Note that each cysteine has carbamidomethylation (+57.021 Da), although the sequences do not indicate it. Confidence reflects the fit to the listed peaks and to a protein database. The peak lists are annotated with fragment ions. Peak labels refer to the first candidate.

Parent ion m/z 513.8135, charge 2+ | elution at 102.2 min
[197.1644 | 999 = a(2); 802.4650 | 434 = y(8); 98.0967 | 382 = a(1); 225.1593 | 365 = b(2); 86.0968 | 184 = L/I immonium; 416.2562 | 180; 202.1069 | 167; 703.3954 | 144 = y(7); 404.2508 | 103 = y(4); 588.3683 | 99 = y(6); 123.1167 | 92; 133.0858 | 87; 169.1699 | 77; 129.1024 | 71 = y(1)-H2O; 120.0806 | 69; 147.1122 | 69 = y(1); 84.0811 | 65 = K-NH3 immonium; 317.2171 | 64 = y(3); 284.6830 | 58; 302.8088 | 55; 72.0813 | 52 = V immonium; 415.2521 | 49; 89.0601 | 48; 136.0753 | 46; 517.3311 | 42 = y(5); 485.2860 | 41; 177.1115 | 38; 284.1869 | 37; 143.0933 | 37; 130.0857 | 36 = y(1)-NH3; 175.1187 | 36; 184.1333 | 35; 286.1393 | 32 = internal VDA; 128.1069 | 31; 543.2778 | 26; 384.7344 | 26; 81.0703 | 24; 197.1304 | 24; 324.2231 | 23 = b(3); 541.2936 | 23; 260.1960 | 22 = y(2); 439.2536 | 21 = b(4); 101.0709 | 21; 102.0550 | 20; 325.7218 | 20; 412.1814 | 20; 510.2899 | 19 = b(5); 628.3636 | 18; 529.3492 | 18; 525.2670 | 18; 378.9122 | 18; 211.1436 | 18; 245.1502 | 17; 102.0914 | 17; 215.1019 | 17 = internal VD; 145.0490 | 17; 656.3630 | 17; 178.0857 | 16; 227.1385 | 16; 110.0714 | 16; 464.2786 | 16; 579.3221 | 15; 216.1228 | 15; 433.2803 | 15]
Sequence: [Delta:H(2)C(2)]-VVVDALSGLK - fair

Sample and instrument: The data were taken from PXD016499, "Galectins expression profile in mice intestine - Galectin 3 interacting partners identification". The sample under study is from Mus musculus. Proteins were proteolysed with trypsin. How were the ions fragmented? By HCD.